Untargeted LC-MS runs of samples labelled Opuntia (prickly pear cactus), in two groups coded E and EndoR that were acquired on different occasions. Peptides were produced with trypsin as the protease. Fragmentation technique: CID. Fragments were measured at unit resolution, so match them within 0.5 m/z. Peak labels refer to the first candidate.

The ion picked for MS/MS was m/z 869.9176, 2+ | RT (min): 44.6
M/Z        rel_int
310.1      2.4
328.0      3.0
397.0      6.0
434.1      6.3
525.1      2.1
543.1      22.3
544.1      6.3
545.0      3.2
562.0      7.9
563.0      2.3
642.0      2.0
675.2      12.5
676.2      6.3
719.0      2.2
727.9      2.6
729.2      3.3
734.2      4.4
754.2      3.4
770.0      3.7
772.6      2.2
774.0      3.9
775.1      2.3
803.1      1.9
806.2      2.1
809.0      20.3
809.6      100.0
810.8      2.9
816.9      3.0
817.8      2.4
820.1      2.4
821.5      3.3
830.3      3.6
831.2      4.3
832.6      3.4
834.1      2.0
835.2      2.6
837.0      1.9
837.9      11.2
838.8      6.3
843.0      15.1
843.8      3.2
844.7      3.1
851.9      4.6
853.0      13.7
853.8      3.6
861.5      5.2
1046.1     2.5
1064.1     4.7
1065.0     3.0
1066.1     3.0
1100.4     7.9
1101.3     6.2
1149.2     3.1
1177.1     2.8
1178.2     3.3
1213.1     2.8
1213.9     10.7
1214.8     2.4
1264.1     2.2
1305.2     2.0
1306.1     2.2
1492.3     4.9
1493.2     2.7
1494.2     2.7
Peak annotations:
434.1	y4
675.2	y6
774.0	y7
1492.3	y13
820.1	y14 2+
851.9	b7
1064.1	b9
1177.1	b10
1305.2	b11
328.0	b3-H2O
834.1	b7-H2O
1046.1	b9-H2O
676.2	y6 isotope
775.1	y7 isotope
1065.0	b9 isotope
1493.2	y13 isotope
Best candidate: VM[Oxidation]VEDDM[Oxidation]LVIQGETK
Assignment confidence: high, 90%
Alternatives: nothing close
Calculated monoisotopic mass: 1737.8165 Da | Precursor error: +2.4 ppm | Matched intensity: 16% | Bonds covered: 7 of 14